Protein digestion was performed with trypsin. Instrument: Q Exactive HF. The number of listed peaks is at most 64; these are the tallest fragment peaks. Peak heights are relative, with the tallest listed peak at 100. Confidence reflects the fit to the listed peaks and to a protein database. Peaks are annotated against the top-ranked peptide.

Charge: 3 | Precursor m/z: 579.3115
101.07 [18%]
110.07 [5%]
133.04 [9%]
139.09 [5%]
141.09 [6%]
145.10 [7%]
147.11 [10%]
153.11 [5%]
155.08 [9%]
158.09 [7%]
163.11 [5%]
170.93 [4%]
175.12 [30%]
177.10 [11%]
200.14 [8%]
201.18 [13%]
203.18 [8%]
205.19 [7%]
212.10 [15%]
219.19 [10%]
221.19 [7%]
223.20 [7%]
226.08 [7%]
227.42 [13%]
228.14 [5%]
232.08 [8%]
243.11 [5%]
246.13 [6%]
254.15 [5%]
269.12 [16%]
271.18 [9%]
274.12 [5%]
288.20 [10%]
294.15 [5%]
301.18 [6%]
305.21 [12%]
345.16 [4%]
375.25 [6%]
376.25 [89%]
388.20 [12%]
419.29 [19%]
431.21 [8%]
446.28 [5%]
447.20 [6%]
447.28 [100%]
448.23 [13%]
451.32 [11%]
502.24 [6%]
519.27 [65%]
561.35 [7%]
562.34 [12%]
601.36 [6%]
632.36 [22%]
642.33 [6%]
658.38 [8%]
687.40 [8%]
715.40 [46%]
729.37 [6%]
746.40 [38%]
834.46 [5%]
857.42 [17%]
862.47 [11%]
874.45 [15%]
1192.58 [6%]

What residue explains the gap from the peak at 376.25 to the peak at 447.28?
The observed gap, 71.03, agrees with the residue mass of alanine (A), 71.04.

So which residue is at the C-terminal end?
Arginine, i.e. R.

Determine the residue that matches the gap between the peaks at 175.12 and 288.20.
Here the gap is 113.08, a match for leucine or isoleucine (L/I) with its residue mass of 113.08.

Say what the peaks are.
101.07: immonium Q; 133.04: immonium C(cam); 155.08: internal PG; 158.09: y1-17; 175.12: y1; 200.14: internal NI-28; 212.10: internal PGG; 228.14: internal NI; 232.08: internal AC[Carbamidomethyl]; 243.11: internal QN; 246.13: internal C[Carbamidomethyl]L-28; 269.12: internal PGGG; 271.18: y2-17; 274.12: internal C[Carbamidomethyl]L; 288.20: y2; 305.21: intact tag; 345.16: internal IAC[Carbamidomethyl]; 376.25: b1; 419.29: a2; 431.21: y3-17; 447.28: b2; 448.23: y3; 502.24: y4-17; 519.27: y4; 601.36: b4; 632.36: y5; 658.38: b5; 715.40: b6; 729.37: y6-17; 746.40: y6; 857.42: y7-17; 862.47: b7; 874.45: y7; 1192.58: y11

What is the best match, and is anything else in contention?
* [iTRAQ8plex]-AAPGGGFQNIAC[Carbamidomethyl]LR 0.99

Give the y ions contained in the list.
y1, y2, y3, y4, y5, y6, y7 and y11.

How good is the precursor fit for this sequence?
Since the calculated m/z is 579.3120, the error works out to -0.9 ppm.

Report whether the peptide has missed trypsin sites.
It has none.